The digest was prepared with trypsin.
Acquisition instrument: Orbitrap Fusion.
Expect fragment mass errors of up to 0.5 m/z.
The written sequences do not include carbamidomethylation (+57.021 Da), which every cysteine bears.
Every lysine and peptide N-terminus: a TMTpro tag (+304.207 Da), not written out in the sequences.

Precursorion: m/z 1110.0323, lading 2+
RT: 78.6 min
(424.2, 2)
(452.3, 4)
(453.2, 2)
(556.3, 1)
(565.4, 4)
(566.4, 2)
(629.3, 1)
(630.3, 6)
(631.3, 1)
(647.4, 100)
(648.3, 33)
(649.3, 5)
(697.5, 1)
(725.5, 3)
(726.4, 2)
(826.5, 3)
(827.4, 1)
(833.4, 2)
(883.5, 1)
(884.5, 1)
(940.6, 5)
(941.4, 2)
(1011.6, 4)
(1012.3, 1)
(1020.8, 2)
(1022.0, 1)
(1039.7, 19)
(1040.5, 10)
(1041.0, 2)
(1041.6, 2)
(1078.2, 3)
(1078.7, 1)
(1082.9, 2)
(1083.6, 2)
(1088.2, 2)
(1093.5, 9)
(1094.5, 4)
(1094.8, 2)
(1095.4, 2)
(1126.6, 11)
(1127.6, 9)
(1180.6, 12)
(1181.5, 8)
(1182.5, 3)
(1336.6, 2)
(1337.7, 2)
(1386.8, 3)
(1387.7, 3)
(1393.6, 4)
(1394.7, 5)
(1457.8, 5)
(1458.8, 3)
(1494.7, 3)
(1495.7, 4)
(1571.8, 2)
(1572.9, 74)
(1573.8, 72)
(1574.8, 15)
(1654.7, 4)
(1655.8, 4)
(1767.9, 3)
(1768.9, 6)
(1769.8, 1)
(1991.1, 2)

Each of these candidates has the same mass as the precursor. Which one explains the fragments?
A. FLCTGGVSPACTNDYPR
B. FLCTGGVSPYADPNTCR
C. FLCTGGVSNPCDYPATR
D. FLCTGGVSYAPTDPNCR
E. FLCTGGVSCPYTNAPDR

Option B. The number of matched b and y ions is 18 for A, 22 for B, 19 for C, 19 for D and 18 for E.

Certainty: very high, 99%
What each peak is: 647.4 -> y5, 1572.9 -> b12, 1573.8 -> b12 13C, 648.3 -> y5 13C, 1039.7 -> b7, 1180.6 -> y10, 1126.6 -> b8, 1040.5 -> b7 13C, 1093.5 -> y9, 1127.6 -> b8 13C, 1181.5 -> y10 13C, 630.3 -> y5-NH3, 1457.8 -> b11, 940.6 -> b6, 565.4 -> b2, 452.3 -> b1, 1655.8 -> y15 13C, 1654.7 -> y15, 1393.6 -> y13, 1094.5 -> y9 13C, 1011.6 -> a7, 725.5 -> b3, 1494.7 -> y14, 1387.7 -> b10 13C, 1386.8 -> b10, 1458.8 -> b11 13C, 826.5 -> b4, 1767.9 -> y16, 566.4 -> b2 13C, 833.4 -> y7, 726.4 -> b3 13C, 941.4 -> b6 13C, 453.2 -> b1 13C, 883.5 -> b5, 631.3 -> y5-NH3 13C, 697.5 -> a3, 827.4 -> b4 13C